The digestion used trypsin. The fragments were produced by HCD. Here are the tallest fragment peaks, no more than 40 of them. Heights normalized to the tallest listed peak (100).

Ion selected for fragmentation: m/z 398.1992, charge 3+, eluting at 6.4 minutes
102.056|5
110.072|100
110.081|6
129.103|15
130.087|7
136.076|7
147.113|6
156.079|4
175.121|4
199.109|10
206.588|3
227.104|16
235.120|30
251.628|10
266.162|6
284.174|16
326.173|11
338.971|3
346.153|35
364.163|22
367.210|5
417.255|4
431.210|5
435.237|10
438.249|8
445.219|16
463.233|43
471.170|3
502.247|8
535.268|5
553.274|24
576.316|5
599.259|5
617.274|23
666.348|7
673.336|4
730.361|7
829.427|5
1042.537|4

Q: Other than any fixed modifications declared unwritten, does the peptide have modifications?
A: Yes: oxidation on M8.

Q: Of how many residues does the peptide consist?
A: It has 10 residues.

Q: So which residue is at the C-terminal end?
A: Lysine, symbol K.

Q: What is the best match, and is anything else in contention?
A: HPEVLDAM(ox)HK, probability 0.99

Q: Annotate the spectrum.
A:
immonium E	102.056
immonium H	110.072
y1-18	129.103
y1-17	130.087
y1	147.113
internal PE-28	199.109
internal PE	227.104
b2	235.120
y4(2+)	251.628
y2-18	266.162
y2	284.174
internal PEV	326.173
b3-18	346.153
b3	364.163
y3-64	367.210
y3	431.210
a4	435.237
y4-64	438.249
b4-18	445.219
b4	463.233
internal DAM(ox)H	471.170
y4	502.247
y5-64	553.274
b5	576.316
y5-18	599.259
y5	617.274
b6-18	673.336
y6	730.361
y7	829.427

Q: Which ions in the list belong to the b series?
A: b2, b3, b4 and b5.

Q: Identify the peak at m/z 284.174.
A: The peak at m/z 284.174 comes from y2, that is, the last 2 residues (HK), charge 1+.

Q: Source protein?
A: 5-aminolevulinate synthase, mitochondrial (HEM1, P09950), residues 129 to 138.